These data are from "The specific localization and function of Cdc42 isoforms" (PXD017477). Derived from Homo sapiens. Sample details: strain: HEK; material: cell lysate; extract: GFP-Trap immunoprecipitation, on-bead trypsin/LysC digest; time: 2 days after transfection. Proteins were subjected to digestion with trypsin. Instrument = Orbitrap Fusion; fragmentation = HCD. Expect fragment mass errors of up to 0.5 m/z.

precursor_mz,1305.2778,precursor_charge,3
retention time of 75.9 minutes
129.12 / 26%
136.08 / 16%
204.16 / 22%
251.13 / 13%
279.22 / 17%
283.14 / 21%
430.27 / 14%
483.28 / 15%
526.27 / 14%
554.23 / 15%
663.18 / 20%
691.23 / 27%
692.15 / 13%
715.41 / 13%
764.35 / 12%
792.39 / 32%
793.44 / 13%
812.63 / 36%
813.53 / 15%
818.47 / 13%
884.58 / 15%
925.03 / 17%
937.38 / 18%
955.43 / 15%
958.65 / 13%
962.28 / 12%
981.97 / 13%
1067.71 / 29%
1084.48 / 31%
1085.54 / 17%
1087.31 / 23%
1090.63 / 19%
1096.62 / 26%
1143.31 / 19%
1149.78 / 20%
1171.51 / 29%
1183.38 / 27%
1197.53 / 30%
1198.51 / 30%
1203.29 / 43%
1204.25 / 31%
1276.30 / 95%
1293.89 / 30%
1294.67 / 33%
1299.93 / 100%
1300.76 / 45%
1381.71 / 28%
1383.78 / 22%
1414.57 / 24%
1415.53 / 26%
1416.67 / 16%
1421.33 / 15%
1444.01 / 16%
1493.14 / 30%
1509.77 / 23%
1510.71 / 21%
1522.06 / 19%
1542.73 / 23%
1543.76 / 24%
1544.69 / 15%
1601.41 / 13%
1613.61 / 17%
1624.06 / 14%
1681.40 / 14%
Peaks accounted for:
- y2 +NA, 204.16
- y7, 715.41
- y15, 1510.71
- y23^2, 1203.29
- b2 +DY, 279.22
- b4 +FG, 483.28
- b5 +A, 554.23
- b6 +H, 691.23
- b7 +T, 792.39
- b8 +Y, 955.43
- b9 +E, 1084.48
- b10 +L, 1197.53
- b12 +LA, 1381.71
- b13 +K, 1509.77
- b33^3, 1183.38
- y25-H2O^2, 1293.89
- b8-H2O, 937.38
- a2, 251.13
- a5, 526.27
- Y immonium, 136.08
- b6 isotope, 692.15
- b7 isotope, 793.44
- b9 isotope, 1085.54
Possible identities:
1. DYFGAHTYELLAKPGQFIHTNWTGHGGTVSSSSYNA - 90%
Elemental formula: C177H249N47O55 | Precursor error: -0.4 ppm | Source protein: 6-phosphogluconate dehydrogenase, decarboxylating (PGD, P52209) | Position in protein: 448-483 | Organism: Homo sapiens | Precursor neutral mass: 3912.812 Da | Order not fixed by the main ion series: D1-Y2, F3-G4, L11-A12, P14-N21, W22-V29, N35-A36